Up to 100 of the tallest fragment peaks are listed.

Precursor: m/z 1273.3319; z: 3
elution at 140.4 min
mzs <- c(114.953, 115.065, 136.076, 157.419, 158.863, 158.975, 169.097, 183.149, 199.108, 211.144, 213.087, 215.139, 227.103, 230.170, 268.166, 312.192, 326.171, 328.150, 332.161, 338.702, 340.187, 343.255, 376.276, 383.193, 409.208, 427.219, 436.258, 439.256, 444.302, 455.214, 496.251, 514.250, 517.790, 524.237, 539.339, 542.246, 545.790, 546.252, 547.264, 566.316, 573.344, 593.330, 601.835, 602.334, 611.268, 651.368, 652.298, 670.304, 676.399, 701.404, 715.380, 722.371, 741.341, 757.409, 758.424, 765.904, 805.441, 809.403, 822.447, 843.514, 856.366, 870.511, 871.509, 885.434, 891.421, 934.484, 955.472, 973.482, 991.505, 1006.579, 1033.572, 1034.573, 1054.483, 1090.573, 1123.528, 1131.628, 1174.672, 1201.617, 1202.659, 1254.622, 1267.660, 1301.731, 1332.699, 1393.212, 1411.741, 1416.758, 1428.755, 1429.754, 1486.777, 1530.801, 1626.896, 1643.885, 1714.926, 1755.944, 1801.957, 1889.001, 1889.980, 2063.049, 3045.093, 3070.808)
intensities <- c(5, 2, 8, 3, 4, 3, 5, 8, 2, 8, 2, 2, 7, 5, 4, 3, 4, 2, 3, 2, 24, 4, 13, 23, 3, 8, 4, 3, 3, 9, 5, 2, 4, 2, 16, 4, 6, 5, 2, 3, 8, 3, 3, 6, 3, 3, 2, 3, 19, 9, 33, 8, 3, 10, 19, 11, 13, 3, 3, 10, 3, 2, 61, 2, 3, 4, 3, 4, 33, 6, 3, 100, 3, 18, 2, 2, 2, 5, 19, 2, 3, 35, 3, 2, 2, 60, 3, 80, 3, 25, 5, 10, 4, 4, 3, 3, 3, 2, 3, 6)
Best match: [TMT6plex]-LTEQGIYPAVDPLESSSSALTPEIVGEEHYK[TMT6plex] - 99%
Calculated monoisotopic mass: 3816.9715 Da
Precursor mass error: +0.6 ppm
Share of listed intensity explained: 86%
Bond coverage: 28 of 30
Taxon: Lacticaseibacillus rhamnosus
Precursor neutral mass: 3816.974 Da
Peak assignments: 136.076 -> immonium Y; 169.097 -> int(PA); 183.149 -> int(PL-CO); 199.108 -> int(TP); 211.144 -> int(PL); 213.087 -> int(DP); 215.139 -> int(LT); 227.103 -> int(PE); 230.170 -> cleaved tag; 268.166 -> int(PAV); 312.192 -> int(LTP); 326.171 -> int(DPL); 328.150 -> int(TPE); 332.161 -> int(YPA); 338.702 -> y3 2+; 340.187 -> int(PLE); 343.255 -> b1; 376.276 -> y1; 383.193 -> int(PAVD); 427.219 -> int(PLES); 439.256 -> int(PEIV); 444.302 -> b2; 455.214 -> int(DPLE); 496.251 -> y6 2+; 514.250 -> int(PLESS); 539.339 -> y2; 545.790 -> y7 2+; 573.344 -> b3; 593.330 -> y8-H2O 2+; 602.334 -> y8 2+; 676.399 -> y3; 701.404 -> b4; 715.380 -> y10 2+; 758.424 -> b5; 765.904 -> y11 2+; 805.441 -> y4; 822.447 -> y12 2+; 843.514 -> a6; 871.509 -> b6; 934.484 -> y5; 991.505 -> y6; 1006.579 -> a7; 1034.573 -> b7; 1090.573 -> y7; 1131.628 -> b8; 1174.672 -> a9; 1201.617 -> y20 2+; 1202.659 -> b9; 1267.660 -> precursor-NH3 3+; 1301.731 -> b10; 1332.699 -> y9; 1411.741 -> y10-H2O; 1416.758 -> b11; 1429.754 -> y10; 1530.801 -> y11; 1626.896 -> b13; 1643.885 -> y12; 1714.926 -> y13; 1755.944 -> b14; 1801.957 -> y14; 1889.001 -> y15; 2063.049 -> y17

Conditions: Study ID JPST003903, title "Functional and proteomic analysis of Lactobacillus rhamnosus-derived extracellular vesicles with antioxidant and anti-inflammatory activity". Taxonomy: Lacticaseibacillus rhamnosus. Sample details: strain: BS-Pro-8 (KCTC 15876BP); material: bacterial vesicles (extracellular vesicles and cell-derived vesicles, pooled); method: TMT 6-plex, nano-LC C18, Orbitrap Exploris 480; tmt channels: extracellular vesicles and cell-derived vesicles. The sample was digested using trypsin. Tandem mass spectra were obtained by HCD.